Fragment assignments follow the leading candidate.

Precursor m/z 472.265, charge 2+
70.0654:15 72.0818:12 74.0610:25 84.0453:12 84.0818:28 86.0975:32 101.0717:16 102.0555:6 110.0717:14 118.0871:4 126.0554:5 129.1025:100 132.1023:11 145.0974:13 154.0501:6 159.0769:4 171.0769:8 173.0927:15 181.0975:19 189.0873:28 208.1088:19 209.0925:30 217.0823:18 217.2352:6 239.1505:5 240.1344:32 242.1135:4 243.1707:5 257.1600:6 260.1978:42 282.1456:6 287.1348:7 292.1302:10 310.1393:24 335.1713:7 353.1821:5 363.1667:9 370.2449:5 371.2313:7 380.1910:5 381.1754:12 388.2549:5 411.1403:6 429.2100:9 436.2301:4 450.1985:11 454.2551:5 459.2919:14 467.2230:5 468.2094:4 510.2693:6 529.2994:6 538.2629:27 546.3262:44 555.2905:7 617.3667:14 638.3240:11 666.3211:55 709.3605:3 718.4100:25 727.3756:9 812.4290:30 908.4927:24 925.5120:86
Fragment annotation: 132.1023 is y1, 260.1978 is y2, 388.2549 is y3, 459.2919 is y4, 546.3262 is y5, 617.3667 is y6, 718.4100 is y7, 812.4290 is b8, 243.1707 is y2-NH3, 370.2449 is y3-H2O, 371.2313 is y3-NH3, 529.2994 is y5-NH3, 208.1088 is b2-H2O, 209.0925 is b2-NH3, 310.1393 is b3-NH3, 380.1910 is b4-H2O, 381.1754 is b4-NH3, 467.2230 is b5-H2O, 468.2094 is b5-NH3, 538.2629 is b6-H2O, 666.3211 is b7-H2O, 101.0717 is a1, 145.0974 is internal TA-CO, 159.0769 is internal AS, 173.0927 is internal TA, 257.1600 is internal QK, 287.1348 is internal SAQ, 70.0654 is imm(P), 74.0610 is imm(T), 84.0453 is imm(Q-NH3), 84.0818 is imm(K-NH3), 86.0975 is imm(L/I)
Leading candidate: QPTASAQKL - confident
PTMs: none
Molecular formula: C40H70N12O14
Share of listed intensity explained: 54%
Backbone bonds with an ion: 7 of 8
From protein: Protein HRURF (HRURF, P0DUH7)
Observed mass: 942.515 Da
Order not fixed by the main ion series: Q1-P2

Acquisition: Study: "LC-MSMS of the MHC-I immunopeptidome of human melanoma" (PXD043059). Biological source: Homo sapiens. Experimental condition: extract: MHC class I immunoprecipitated peptides. Take into account that no protease digestion was applied to these peptides. Note that the instrument was orbitrap.